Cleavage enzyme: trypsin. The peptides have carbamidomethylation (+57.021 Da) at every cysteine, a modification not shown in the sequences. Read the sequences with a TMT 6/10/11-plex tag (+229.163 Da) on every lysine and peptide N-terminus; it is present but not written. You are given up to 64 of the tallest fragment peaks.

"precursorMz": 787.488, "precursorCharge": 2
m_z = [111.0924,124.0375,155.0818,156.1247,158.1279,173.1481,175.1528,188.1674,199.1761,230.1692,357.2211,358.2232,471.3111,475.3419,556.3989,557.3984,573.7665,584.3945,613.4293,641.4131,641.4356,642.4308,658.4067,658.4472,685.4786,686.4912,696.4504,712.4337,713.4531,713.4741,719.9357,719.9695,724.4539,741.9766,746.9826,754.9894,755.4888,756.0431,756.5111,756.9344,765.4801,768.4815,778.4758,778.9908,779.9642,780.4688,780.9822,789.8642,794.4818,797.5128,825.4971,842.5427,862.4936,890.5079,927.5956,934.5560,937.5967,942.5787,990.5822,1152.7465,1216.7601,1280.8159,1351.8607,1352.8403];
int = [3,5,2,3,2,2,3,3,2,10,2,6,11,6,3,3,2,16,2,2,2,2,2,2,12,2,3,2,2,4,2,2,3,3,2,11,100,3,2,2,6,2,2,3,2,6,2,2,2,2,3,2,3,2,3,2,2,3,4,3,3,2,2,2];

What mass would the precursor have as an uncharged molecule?
First m/z − 1.00728, then × 2: 1572.961 Da.

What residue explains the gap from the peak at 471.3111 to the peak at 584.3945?
The spacing comes out at 113.0834. That corresponds to leucine or isoleucine (L/I), residue mass 113.0841.

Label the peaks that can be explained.
475.3419: y2 +VK, 685.4786: y4 +PI, 990.5822: y7 +GM[Oxidation]T, 1216.7601: y9 +LL, 358.2232: b1 +Q, 471.3111: b2 +L, 584.3945: b3 +L, 641.4131: b4 +G, 1152.7465: y9-CH4SO, 724.4539: b5-CH4SO, 825.4971: b6-CH4SO, 556.3989: a3, 755.4888: parent-CH4SO²⁺, 778.4758: parent-H2O²⁺, 230.1692: cleaved tag

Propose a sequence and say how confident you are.
QLLGM[Oxidation]TPIVK, almost certain

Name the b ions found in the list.
b1, b2, b3 and b4.